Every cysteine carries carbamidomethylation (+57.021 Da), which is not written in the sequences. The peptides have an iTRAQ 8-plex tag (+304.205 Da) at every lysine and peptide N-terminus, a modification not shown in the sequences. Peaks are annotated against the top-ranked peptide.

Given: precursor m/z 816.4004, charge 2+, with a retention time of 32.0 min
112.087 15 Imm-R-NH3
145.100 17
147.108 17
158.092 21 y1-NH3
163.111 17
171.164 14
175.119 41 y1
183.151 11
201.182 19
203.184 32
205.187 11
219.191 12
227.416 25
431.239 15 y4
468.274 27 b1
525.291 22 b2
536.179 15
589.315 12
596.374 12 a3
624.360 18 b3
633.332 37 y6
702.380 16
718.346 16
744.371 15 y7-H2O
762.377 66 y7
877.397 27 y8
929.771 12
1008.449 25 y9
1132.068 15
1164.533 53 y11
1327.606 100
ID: YGVMDETTAQGR
Confidence: 0.99
Runners-up: nothing close
Modifications: only the fixed ones
Formula: C61[13C]7H110N19[15N]O24S
Theoretical neutral mass: 1630.7928 Da
Intensity explained: 52%
Bonds covered: 8 of 11

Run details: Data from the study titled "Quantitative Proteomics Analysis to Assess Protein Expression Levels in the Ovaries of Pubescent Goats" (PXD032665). The analysed material came from Capra hircus. Sample details: strain: Anhui white goat; material: ovary; itraq mix: prepubertal and pubertal ovaries. Digest: trypsin. What were the spectra measured on? Q Exactive HF.